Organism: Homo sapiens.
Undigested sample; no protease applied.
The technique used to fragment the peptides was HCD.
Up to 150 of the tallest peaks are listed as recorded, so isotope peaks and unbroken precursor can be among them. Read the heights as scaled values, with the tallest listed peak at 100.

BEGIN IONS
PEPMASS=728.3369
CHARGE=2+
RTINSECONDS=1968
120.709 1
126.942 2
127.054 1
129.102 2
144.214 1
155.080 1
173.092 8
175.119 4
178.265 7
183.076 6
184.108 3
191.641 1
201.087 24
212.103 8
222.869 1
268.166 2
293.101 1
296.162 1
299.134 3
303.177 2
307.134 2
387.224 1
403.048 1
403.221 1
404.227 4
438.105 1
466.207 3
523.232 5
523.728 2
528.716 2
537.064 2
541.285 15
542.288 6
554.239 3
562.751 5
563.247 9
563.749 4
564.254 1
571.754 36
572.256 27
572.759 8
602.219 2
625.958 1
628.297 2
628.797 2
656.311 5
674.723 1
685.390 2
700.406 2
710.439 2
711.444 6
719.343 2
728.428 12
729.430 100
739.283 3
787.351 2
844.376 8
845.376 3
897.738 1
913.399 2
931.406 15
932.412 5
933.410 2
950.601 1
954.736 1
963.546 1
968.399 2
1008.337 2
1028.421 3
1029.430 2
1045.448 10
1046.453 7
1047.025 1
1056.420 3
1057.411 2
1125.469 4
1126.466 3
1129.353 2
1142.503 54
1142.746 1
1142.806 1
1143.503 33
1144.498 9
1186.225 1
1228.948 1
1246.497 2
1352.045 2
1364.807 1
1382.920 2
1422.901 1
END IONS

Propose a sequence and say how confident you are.
EAIPNSGMDHTQR
Probability correct: 99%

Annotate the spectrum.
y10 1142.503
y10++ 571.754
y10 iso1 1143.503
y10++ iso1 572.256
b2 201.087
y8 931.406
y4 541.285
y9 1045.448
y10 iso2 1144.498
y10-NH3++ 563.247
a2 173.092
internal PN 212.103
y7 844.376
y10++ iso2 572.759
y9 iso1 1046.453
y4 iso1 542.288
b2-H2O 183.076
y10-H2O++ 562.751
y9++ 523.232
y8 iso1 932.412
y5 656.311
y10-NH3++ iso1 563.749
y3 404.227
y1 175.119
y10-NH3 1125.469
y9-NH3 1028.421
y7 iso1 845.376
internal PNS 299.134
y10-NH3 iso1 1126.466
y8++ 466.207
internal PN-CO 184.108
y11++ 628.297
y6 787.351
y2 303.177
y8 iso2 933.410
y9-NH3 iso1 1029.430
y8-H2O 913.399
y11++ iso1 628.797
y10-NH3++ iso2 564.254
b3-H2O 296.162

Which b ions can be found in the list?
b2.